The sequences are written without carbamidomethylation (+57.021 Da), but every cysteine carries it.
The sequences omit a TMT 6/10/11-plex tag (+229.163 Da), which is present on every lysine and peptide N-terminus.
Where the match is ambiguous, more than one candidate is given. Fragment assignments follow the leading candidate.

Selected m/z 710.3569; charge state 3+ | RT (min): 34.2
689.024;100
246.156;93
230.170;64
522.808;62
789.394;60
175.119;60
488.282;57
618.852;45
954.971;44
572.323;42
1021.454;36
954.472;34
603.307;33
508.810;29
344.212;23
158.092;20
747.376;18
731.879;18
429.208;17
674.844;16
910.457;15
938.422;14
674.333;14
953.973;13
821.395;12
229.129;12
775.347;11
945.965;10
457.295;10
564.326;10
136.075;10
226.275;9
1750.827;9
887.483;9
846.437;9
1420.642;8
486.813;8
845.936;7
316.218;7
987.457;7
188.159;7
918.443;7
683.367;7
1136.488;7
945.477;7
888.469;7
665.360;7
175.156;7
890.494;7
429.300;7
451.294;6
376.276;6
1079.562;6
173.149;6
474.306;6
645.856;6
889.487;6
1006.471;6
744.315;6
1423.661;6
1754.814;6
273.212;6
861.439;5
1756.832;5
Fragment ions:
- immonium Y, 136.08
- y1-NH3, 158.09
- y1, 175.12
- y2-NH3, 229.13
- whole tag, 230.17
- y2, 246.16
- a1, 316.22
- b1, 344.21
- a2, 429.30
- b2, 457.30
- y4, 488.28
- b5 2+, 522.81
- b3, 572.32
- y5, 603.31
- p-CH4SO 3+, 689.02
- b10 2+, 821.40
- y8, 938.42
- y9-CH4SO, 1021.45
- y10-CH4SO, 1136.49
Sequence: NLDKDM(+15.99)YGDDLEAR
P(correct): 99%
Could also be: n/a
PTMs: oxidation on M6
Chemical formula: C84[13C]8H147N21[15N]2O32S
Explained intensity: 55%
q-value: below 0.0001
Source protein: SNW domain-containing protein 1 (SNW1, Q13573)

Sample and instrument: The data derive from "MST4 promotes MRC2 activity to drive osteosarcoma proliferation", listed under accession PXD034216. The sample was obtained from Homo sapiens. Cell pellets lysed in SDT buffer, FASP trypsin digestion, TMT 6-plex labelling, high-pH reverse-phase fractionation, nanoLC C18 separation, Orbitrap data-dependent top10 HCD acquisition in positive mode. The sample: strain: SaOS-2; material: osteosarcoma cells; tmt mix: MST4 overexpression and empty vector control, three replicates each. For digestion, trypsin was used. The peptide ions were fragmented by HCD; the mass spectrometer was Orbitrap Fusion.